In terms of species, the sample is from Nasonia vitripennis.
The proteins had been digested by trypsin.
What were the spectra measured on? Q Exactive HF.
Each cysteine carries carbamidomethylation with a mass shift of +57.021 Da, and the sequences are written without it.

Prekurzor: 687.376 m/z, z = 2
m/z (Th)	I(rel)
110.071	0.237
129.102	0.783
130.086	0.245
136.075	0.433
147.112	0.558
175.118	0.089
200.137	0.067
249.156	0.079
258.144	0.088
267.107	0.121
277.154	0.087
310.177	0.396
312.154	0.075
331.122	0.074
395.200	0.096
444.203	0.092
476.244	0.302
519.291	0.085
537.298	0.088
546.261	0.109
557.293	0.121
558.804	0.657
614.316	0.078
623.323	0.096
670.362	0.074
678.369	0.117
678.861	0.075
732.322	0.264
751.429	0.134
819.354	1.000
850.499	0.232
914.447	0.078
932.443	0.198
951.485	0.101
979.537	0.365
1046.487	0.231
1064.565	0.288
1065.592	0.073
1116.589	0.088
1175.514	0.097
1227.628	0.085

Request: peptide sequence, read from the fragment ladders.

Converting the precursor at m/z 687.376 (2+) to neutral mass gives 1372.737 Da.

Take water plus a proton (19.018) as the start and read the y series from the C-terminus:
y1 147.112: +128.094 = K
y2 310.177: +163.065 = Y
y4 537.298: +227.121 = a gap (could be A + R, or L/I + N, or Q + V, in either order)
y6 751.429: +214.131 = a gap (could be L/I + T, in either order)
y7 850.499: +99.070 = V
y8 979.537: +129.038 = E
y9 1116.589: +137.052 = H
From the last y ion to the intact peptide (MH+): 257.16 = a gap (could be E + K, or R + T, in either order)

Start at 1.007 (a proton) and follow the b series from the N-terminus:
b2 258.144: +257.137 = a gap (could be E + K, or R + T, in either order)
b3 395.200: +137.056 = H
b? 951.485: +556.285 = a gap, left open
b? 1064.565: +113.080 = L/I
b? 1227.628: +163.063 = Y
From: last b ion; to: whole peptide (MH+ - H2O); difference: 128.11 = K

b 951.485 plus y 537.298 differs from the neutral mass plus two protons by 114.03 = N

Putting the steps together: <gap 257.137>HEV<gap 214.131>NLYK. This is not a full sequence. Mass does not tell L from I, so L stands for either.

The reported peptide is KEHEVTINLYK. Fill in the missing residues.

KE accounts for the 257.137 gap (calc. 257.138).
TI accounts for the 214.131 gap (calc. 214.132).
Calculated mass 1372.735 Da; observed 1372.737 Da.

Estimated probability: 99%
Explained peaks: 147.11: y1+; 310.18: y2+; 537.30: y4+; 751.43: y6+; 850.50: y7+; 979.54: y8+; 1116.59: y9+; 558.80: y9++; 623.32: y10++; 258.14: b2+; 395.20: b3+; 312.15: b5++; 951.49: b8+; 476.24: b8++; 1064.57: b9+; 1227.63: b10+; 614.32: b10++; 129.10: y1-H2O+; 130.09: y1-NH3+; 519.29: y4-H2O+; 678.37: parent-H2O++; 678.86: parent-NH3++; 249.16: LY-CO internal; 267.11: EH internal; 277.15: LY internal; 110.07: H immonium; 136.08: Y immonium
Apparently also in the isolation window: LSENLSADQGADR [z=2] - 175.12: y1+; 444.20: b4+; 546.26: y5+; 732.32: y7+; 819.35: y8+; 1175.51: y11+